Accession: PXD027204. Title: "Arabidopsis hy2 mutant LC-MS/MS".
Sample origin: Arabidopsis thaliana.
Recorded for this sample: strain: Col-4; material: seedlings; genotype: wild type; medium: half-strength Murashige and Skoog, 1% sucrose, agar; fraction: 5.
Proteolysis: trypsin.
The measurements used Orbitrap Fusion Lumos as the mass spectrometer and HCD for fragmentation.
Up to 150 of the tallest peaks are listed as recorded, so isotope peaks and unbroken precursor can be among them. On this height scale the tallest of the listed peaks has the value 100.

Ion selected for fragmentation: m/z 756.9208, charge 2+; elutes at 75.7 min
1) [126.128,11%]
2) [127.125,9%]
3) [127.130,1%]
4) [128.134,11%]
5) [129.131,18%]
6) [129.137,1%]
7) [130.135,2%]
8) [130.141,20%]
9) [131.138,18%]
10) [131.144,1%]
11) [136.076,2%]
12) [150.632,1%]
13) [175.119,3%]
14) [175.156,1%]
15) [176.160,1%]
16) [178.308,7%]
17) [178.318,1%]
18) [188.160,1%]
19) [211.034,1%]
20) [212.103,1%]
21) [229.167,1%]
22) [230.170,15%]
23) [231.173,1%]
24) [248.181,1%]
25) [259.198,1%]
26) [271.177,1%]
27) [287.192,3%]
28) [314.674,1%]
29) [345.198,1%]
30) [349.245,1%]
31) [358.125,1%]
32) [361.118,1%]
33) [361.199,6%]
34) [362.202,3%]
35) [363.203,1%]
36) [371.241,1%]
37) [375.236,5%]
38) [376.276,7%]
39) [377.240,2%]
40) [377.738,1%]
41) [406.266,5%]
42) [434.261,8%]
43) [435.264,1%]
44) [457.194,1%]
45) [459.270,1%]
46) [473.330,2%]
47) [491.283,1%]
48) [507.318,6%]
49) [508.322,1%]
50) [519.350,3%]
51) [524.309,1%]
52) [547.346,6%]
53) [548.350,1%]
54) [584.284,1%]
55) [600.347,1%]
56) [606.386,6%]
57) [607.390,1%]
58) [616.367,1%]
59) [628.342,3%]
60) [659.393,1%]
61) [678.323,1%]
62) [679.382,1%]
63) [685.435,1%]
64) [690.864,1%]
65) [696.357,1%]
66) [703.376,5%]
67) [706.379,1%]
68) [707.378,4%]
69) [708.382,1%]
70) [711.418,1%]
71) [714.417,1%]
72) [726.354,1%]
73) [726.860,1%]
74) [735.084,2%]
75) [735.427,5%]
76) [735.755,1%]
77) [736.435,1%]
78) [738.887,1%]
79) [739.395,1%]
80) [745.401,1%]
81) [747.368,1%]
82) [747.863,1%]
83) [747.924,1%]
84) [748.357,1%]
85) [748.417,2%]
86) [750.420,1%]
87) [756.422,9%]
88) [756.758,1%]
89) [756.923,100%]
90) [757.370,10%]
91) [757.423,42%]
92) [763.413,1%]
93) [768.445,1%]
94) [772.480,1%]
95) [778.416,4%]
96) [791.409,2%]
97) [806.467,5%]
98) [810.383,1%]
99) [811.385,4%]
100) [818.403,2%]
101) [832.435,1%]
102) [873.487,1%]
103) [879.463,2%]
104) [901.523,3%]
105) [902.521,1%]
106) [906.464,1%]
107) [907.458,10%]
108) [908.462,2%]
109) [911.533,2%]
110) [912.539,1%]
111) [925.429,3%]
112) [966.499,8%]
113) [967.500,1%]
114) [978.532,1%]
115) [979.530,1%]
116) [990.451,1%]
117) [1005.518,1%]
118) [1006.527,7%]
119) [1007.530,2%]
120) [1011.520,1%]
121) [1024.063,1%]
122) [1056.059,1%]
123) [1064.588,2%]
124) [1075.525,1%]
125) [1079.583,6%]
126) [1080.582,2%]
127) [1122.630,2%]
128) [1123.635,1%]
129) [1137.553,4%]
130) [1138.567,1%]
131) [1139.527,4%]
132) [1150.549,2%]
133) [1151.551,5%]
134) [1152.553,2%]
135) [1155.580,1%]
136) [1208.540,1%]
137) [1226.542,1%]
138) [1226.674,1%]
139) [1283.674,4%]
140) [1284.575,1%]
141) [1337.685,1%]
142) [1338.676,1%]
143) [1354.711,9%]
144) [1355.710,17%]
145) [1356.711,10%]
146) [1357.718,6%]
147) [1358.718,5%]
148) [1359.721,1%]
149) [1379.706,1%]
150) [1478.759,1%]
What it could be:
- (+229.16)-GFIC(+57.02)AEVMK(+229.16) [0.99]
Modifications: a TMT 6/10/11-plex tag on the N-terminus, carbamidomethylation on C4 and a TMT 6/10/11-plex tag on K9; Share of listed intensity explained: 63%; Bond coverage: 8 of 8; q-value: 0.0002; From protein: Obg-like ATPase 1 (YchF1, Q9SA73); Protein positions: 340-348; Species: Arabidopsis thaliana; Order not shown by the fragments: none
Peak identities: 126.128 = reporter; 127.125 = reporter; 127.130 = reporter; 128.134 = reporter; 129.131 = reporter; 129.137 = reporter; 130.135 = reporter; 130.141 = reporter; 131.138 = reporter; 131.144 = reporter; 230.170 = tag ion; 231.173 = tag ion iso1; 259.198 = a1+; 287.192 = b1+; 361.118 = C(+57.02)AE internal; 376.276 = y1+; 406.266 = a2+; 434.261 = b2+; 435.264 = b2+ iso1; 507.318 = y2+; 508.322 = y2+ iso1; 519.350 = a3+; 547.346 = b3+; 548.350 = b3+ iso1; 606.386 = y3+; 607.390 = y3+ iso1; 679.382 = a4+; 707.378 = b4+; 708.382 = b4+ iso1; 735.427 = y4+; 736.435 = y4+ iso1; 750.420 = a5+; 756.923 = precursor++; 757.423 = precursor++ iso1; 778.416 = b5+; 806.467 = y5+; 879.463 = a6+; 907.458 = b6+; 908.462 = b6+ iso1; 966.499 = y6+; 967.500 = y6+ iso1; 978.532 = a7+; 979.530 = a7+ iso1; 1006.527 = b7+; 1007.530 = b7+ iso1; 1079.583 = y7+; 1080.582 = y7+ iso1
Apparently also in the isolation window: (+229.16)-FFGDDGGVDSIR [z=2] - 175.119 = y1+; 375.236 = y3+; 524.309 = b2+; 696.357 = b4+; 703.376 = y7+; 811.385 = b5+; 818.403 = y8+; 925.429 = b7+; 990.451 = y10+; 1139.527 = b9+